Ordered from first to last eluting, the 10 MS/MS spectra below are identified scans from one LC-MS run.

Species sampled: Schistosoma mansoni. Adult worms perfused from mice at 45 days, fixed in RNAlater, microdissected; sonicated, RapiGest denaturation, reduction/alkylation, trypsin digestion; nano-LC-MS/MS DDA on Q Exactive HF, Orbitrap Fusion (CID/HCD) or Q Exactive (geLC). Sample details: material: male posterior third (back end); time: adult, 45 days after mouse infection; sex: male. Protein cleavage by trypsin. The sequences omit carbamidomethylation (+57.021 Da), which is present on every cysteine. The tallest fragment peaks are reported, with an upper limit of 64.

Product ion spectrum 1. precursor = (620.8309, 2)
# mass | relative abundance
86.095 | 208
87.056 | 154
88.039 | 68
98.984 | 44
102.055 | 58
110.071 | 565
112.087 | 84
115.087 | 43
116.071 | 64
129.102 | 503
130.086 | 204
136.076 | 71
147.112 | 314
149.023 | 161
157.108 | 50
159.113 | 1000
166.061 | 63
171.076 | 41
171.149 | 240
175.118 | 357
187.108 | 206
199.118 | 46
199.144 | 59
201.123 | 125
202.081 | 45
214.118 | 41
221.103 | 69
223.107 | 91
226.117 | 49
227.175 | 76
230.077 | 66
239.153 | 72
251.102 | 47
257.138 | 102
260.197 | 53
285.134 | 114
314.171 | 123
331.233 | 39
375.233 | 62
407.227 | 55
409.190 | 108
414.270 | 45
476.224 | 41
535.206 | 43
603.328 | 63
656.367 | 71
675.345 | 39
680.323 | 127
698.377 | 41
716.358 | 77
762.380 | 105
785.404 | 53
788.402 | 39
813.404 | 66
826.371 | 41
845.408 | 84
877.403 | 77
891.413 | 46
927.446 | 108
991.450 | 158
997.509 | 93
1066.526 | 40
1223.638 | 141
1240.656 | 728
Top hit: RSPYVQTPHR, high, 90%
Intensity explained: 25%
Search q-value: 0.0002
Protein's organism: Schistosoma mansoni
What each peak is:
110.071 imm. H
112.087 imm. R-17
136.076 imm. Y
157.108 y1-18
175.118 y1
603.328 b5
997.509 y8
1066.526 b9
1240.656 precursor

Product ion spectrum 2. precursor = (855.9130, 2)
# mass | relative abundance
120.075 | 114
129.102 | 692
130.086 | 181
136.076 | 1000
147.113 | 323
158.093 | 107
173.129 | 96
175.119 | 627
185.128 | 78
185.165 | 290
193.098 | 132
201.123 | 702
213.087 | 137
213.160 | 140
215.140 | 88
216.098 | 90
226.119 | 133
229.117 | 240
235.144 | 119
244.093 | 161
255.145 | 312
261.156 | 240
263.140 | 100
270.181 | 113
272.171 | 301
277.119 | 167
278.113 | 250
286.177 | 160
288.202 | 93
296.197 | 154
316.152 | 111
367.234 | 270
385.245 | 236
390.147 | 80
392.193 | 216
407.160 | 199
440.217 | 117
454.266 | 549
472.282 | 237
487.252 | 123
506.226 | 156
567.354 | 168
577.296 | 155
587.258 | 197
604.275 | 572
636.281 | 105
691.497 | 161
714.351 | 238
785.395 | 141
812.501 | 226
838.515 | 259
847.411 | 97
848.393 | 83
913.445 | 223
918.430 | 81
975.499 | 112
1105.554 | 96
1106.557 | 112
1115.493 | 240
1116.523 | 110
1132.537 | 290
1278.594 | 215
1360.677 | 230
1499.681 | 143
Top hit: LVGYYSDQAHSSVER, high, 90%
Intensity explained: 29%
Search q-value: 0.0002
Protein's organism: Schistosoma mansoni
What each peak is:
136.076 imm. Y
158.093 y1-17
175.119 y1
185.165 a2
213.160 b2
270.181 b3
316.152 int SVE
506.226 y9-17^2+
577.296 y5
714.351 y6
785.395 y7
847.411 precursor-17^2+
913.445 y8
1115.493 y10
1116.523 b10-18
1278.594 y11

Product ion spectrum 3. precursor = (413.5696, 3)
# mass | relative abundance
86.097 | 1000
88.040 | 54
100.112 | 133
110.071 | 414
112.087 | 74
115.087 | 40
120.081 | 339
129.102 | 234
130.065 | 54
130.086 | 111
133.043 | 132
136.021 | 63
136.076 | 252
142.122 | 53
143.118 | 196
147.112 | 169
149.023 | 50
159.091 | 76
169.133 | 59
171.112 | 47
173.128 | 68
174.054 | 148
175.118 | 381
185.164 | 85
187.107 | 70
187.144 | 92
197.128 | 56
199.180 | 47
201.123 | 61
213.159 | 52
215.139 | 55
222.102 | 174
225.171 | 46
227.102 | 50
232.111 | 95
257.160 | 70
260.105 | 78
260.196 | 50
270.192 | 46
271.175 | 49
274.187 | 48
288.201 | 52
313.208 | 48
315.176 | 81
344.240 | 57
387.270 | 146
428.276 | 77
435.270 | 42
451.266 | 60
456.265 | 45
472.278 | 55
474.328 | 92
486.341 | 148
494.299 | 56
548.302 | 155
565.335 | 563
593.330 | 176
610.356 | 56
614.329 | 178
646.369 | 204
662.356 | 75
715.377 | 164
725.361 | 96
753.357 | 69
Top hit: RLWHCVIVR, very high, 99%
Intensity explained: 47%
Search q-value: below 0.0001
What each peak is:
86.097 imm. L/I
110.071 imm. H
112.087 imm. R-17
133.043 imm. C(cam)
159.091 imm. W
175.118 y1
257.160 y2-17
270.192 b2
274.187 y2
315.176 y5-17^2+
387.270 y3
428.276 a3
486.341 y4
565.335 a4
593.330 b4
646.369 y5
725.361 a5
753.357 b5

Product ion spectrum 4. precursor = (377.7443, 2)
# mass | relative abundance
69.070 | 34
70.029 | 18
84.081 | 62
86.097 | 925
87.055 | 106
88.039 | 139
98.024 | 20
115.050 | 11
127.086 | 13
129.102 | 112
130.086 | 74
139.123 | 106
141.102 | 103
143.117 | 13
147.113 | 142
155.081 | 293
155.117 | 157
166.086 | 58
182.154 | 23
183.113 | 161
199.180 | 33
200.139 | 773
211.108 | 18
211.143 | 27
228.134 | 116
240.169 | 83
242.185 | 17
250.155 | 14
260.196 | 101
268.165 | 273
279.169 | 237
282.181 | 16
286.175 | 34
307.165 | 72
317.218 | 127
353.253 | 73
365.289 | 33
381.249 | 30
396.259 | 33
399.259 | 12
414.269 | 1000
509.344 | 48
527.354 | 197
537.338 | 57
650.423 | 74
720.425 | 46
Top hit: NIIPGIK, very high, 99%
Intensity explained: 73%
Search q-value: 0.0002
Protein's organism: Schistosoma mansoni
What each peak is:
84.081 imm. K-17
86.097 imm. L/I
87.055 a1
127.086 int PG-28
129.102 y1-18
130.086 y1-17
147.113 y1
155.081 int PG
200.139 a2
211.108 b2-17
211.143 int IP
228.134 b2
242.185 y2-18
260.196 y2
268.165 int IPG
317.218 y3
381.249 int IIPG
396.259 y4-18
414.269 y4
527.354 y5

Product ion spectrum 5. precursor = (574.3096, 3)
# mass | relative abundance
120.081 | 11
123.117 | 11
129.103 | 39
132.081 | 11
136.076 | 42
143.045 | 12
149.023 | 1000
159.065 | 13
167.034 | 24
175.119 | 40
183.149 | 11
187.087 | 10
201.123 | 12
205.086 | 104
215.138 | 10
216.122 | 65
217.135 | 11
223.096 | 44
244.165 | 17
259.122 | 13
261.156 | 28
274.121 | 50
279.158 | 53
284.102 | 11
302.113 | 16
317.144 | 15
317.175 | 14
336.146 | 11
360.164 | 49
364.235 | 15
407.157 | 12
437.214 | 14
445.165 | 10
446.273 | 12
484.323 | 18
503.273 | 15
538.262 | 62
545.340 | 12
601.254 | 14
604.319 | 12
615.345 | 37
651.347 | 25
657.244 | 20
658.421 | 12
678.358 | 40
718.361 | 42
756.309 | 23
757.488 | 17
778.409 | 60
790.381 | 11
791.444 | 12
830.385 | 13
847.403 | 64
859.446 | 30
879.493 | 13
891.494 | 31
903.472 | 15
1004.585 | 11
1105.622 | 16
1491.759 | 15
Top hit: SAISEGATLLYGGEKPK, high, 90%
Intensity explained: 10%
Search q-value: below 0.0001
Protein's organism: Schistosoma mansoni
What each peak is:
129.103 y1-18
136.076 imm. Y
244.165 y2
615.345 y6
778.409 y7
891.494 y8
1004.585 y9
1105.622 y10

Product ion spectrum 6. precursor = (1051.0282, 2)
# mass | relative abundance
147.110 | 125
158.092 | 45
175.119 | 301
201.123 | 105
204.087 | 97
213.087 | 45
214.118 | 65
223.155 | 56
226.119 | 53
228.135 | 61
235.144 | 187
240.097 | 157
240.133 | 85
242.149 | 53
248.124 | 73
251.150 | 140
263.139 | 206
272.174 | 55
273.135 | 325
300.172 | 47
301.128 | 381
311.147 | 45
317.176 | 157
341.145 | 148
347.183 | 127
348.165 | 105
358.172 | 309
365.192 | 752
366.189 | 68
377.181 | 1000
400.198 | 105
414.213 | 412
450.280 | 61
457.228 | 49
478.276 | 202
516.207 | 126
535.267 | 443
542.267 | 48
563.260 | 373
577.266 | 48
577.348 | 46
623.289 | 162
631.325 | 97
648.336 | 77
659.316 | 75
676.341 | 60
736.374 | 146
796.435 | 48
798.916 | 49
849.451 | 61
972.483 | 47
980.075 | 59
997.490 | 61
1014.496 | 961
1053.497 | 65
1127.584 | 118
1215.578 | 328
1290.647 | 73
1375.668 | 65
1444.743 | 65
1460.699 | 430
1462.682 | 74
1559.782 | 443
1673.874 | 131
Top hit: LNHIVSM[+15.9949]YIPGNNLTENR, high, 90%
Intensity explained: 31%
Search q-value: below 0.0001
Protein's organism: Schistosoma mansoni
What each peak is:
158.092 y1-17
175.119 y1
228.135 b2
347.183 b3-18
348.165 b3-17
365.192 b3
400.198 y3-18
450.280 a4
478.276 b4
577.348 b5
1014.496 y9
1127.584 y10
1290.647 y11
1559.782 y14-64

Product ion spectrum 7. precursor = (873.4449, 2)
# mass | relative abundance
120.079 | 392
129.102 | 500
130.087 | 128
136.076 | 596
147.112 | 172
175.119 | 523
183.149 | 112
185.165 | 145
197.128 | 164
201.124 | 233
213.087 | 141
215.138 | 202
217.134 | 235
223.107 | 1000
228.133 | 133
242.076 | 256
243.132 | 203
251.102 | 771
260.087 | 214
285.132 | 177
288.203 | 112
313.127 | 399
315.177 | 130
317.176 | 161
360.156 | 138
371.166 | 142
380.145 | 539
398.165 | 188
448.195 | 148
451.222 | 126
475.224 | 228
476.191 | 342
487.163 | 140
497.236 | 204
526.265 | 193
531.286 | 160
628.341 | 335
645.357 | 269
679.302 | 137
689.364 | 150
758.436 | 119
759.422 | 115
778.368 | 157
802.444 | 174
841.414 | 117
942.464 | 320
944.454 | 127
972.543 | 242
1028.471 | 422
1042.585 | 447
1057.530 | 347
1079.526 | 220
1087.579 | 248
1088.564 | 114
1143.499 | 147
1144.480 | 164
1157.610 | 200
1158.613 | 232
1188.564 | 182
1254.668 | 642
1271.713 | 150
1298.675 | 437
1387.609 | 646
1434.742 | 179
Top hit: LNADKFLSGEYTIM[+15.9949]K, high, 90%
Intensity explained: 17%
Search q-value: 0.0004
What each peak is:
120.079 imm. F
129.102 y1-18
130.087 y1-17
136.076 imm. Y
147.112 y1
228.133 b2
689.364 b6
802.444 b7
944.454 y8
1057.530 y9
1434.742 b13-18
Looks chimeric with: DGSVPFDSYVICCAR/2 at m/z 873.38, with y1 175.119, b3 260.087, y5 679.302, y6 778.368, y8 1028.471, y9 1143.499, y11 1387.609

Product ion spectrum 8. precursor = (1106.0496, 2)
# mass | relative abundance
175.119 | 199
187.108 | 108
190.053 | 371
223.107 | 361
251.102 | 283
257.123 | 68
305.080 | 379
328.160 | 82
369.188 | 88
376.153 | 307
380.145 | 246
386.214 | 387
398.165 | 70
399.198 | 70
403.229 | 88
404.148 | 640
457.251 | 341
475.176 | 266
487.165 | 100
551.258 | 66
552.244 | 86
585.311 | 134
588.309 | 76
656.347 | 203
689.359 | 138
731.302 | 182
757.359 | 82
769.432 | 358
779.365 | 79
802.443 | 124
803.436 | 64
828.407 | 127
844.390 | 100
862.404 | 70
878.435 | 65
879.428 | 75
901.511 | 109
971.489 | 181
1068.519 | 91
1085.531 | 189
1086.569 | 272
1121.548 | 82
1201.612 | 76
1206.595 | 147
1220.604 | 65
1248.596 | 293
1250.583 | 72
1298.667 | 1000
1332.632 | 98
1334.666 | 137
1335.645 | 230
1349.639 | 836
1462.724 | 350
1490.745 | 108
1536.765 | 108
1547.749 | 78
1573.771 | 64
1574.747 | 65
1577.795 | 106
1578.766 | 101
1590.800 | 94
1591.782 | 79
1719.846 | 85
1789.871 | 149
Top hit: TFANSLSGVQHQLAGFNTYR, high, 90%
Intensity explained: 8%
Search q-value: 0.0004
Protein's organism: Schistosoma mansoni
What each peak is:
175.119 y1
757.359 y6
828.407 y7
878.435 b17-17^2+
1206.595 y10
1334.666 y11
1490.745 y13
1577.795 y14

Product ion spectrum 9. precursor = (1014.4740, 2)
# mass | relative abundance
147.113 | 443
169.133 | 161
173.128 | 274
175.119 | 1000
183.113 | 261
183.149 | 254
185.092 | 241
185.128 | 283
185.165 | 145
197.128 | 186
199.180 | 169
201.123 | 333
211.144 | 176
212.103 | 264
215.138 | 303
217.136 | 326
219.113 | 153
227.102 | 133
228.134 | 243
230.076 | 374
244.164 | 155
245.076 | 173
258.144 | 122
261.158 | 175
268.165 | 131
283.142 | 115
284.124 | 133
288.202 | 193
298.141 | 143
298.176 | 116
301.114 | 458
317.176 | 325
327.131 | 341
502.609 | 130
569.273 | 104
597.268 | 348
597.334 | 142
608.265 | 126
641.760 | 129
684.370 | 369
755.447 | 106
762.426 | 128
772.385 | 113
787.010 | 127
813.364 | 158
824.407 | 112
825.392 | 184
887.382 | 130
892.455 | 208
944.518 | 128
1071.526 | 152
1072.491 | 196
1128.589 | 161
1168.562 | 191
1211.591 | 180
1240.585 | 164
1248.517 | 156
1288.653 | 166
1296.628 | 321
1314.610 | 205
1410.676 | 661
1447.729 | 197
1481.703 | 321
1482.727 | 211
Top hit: NDAFVAGGGAAEMELSGYLR, high, 90%
Intensity explained: 27%
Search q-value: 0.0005
Protein's organism: Schistosoma mansoni
What each peak is:
175.119 y1
228.134 int VAG
230.076 b2
258.144 int LSG
288.202 y2
301.114 b3
1168.562 y10
1296.628 y12
1410.676 y14
1481.703 y15

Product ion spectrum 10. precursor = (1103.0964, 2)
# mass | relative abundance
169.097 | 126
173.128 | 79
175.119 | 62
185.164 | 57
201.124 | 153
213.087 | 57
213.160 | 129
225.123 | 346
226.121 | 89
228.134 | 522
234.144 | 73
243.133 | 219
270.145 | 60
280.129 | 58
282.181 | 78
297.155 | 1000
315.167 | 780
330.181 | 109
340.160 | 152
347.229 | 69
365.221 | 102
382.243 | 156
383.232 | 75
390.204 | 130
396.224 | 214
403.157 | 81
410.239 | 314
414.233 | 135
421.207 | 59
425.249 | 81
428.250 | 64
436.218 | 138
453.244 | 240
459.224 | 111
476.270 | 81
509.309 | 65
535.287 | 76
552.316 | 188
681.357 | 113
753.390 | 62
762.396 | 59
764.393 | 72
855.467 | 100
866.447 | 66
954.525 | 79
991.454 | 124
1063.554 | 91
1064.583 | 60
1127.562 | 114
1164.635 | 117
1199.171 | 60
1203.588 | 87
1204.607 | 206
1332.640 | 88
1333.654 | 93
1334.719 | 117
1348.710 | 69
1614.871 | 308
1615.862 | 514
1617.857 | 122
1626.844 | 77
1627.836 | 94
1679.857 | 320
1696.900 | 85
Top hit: LNSIVPGANLVEM[+15.9949]YLVEISK, high, 90%
Intensity explained: 47%
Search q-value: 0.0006
Protein's organism: Schistosoma mansoni
What each peak is:
228.134 b2
234.144 y2
297.155 b3-18
315.167 b3
340.160 int PGAN
347.229 y3
410.239 b4-18
414.233 int NSIV
428.250 b4
453.244 int PGANL
476.270 y4
509.309 b5-18
552.316 int PGANLV
1127.562 y9
1614.871 y15-64
1615.862 y15-64 13C